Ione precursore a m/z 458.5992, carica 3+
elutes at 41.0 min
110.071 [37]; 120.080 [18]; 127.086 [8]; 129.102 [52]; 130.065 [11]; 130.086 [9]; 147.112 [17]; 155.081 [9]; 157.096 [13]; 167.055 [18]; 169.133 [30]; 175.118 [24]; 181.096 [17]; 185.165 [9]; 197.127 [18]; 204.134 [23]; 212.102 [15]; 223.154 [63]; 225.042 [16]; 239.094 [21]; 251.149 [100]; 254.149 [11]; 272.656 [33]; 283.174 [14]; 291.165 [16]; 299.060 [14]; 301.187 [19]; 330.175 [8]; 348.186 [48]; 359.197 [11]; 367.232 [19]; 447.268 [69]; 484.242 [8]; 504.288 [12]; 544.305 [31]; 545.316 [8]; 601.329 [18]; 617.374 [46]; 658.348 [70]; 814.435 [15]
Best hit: HIPVIGVGGPVGSGK (high, 99%)
Molecular formula: C62H104N18O17; Calculated mass: 1372.7827 Da; Mass error: -5.0 ppm; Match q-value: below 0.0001; From protein: Urease accessory protein UreG (ureG, A0A0K2G9S2); Residues: 21-35; Neutral mass: 1372.776 Da; Order taken from the database: H1-I2, P3-V4, P10-V11
Annotated peaks: {"imm. H": 110.071, "internal-GP-CO": 127.086, "y1-H2O": 129.102, "y1-NH3": 130.086, "y1": 147.112, "internal-GP": 155.081, "internal-GV": 157.096, "internal-PV-CO": 169.133, "internal-PV": 197.127, "y2": 204.134, "internal-GGP": 212.102, "a2": 223.154, "b2": 251.149, "internal-GPV": 254.149, "y6++": 272.656, "y3": 291.165, "y4-H2O": 330.175, "y4": 348.186, "internal-PVIG": 367.232, "b4": 447.268, "y6": 544.305, "y7": 601.329, "b6": 617.374, "y8": 658.348, "y10": 814.435}

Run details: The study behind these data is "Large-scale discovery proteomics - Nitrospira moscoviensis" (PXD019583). Material from Nitrospira moscoviensis was analysed. Sample conditions: run type: fraction series; strain: M-1; genome: NZ_CP011801.1; material: cells; medium: NOB mineral salts medium with nitrite; setting: membrane bioreactor, steady state; extract: soluble protein fraction, high pH reversed-phase fractionated; fraction: high pH fraction 6. Proteins were digested with trypsin. Data acquired on Q Exactive.